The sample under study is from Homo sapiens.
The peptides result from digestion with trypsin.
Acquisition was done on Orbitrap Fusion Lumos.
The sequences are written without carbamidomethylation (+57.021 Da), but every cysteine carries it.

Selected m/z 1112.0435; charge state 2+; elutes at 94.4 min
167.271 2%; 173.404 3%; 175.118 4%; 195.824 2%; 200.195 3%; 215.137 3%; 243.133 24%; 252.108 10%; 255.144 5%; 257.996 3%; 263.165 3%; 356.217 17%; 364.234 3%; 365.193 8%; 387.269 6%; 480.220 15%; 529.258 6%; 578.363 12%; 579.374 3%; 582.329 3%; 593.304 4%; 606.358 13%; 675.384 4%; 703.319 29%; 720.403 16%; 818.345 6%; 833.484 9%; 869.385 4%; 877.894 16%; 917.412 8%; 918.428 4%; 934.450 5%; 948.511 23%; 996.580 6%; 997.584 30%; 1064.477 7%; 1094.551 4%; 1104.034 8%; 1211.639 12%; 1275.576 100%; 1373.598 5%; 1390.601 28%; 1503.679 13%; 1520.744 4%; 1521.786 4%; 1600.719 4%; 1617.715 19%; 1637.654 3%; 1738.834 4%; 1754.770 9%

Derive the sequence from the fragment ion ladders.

Neutral precursor mass: 2222.072 Da, from m/z 1112.0435 at charge 2+.

y fragments, read from the C-terminus, starting with one water and one proton (19.018):
y1 175.118: +156.100 = R
y 529.258: +354.140 = a stretch of undetermined residues
y 703.319: +174.061 = tentatively S + S
y 818.345: +115.026 = D
y 917.412: +99.067 = V
y 1064.477: +147.065 = F
y 1275.576: +211.099 = a gap that may be N + P (this step gives no order)
y 1390.601: +115.025 = D
y 1503.679: +113.078 = L/I
y 1617.715: +114.036 = N
y 1754.770: +137.055 = H
Remaining mass between the last y ion and MH+: 468.31 = a stretch of undetermined residues

b ions in order from the N-terminus, measured from a proton (1.007):
b2 243.133: +242.126 = a gap that may be E + L/I, or K + N (this step gives no order)
b3 356.217: +113.084 = L/I
b5 606.358: +250.141 = a gap that may be H + L/I (this step gives no order)
b6 720.403: +114.045 = N
b7 833.484: +113.081 = L/I
b8 948.511: +115.027 = D

Across the two ladders, b 356.217 to the complement of y 1754.770: 113.10 = L/I

Putting the steps together: [242.126 Da]LLHNLD[211.099 Da]FVD[174.061 Da][354.140 Da]R. This is not a full sequence. I and L are not distinguished.

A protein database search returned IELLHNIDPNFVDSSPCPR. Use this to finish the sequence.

IE accounts for the 242.126 gap (calc. 242.127).
PN accounts for the 211.099 gap (calc. 211.096).
SS accounts for the 174.061 gap (calc. 174.064).
PC[Carbamidomethyl]P accounts for the 354.140 gap (calc. 354.136).
The whole peptide comes to 2222.079 Da, against 2222.072 measured.

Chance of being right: 99%
Assigned peaks:
- 1275.58: y11
- 703.32: y6
- 1390.60: y12
- 243.13: b2
- 948.51: b8
- 1617.72: y14
- 356.22: b3
- 720.40: b6
- 877.89: y15²⁺
- 480.22: internal-HNID
- 1503.68: y13
- 606.36: b5
- 578.36: a5
- 252.11: internal-HN
- 1754.77: y15
- 833.48: b7
- 917.41: y8
- 365.19: internal-LHN
- 1064.48: y9
- 818.35: y7
- 529.26: y4
- 255.14: y2-NH3
- 175.12: y1
- 869.39: y15-NH3²⁺
- 364.23: internal-LLH
- 215.14: a2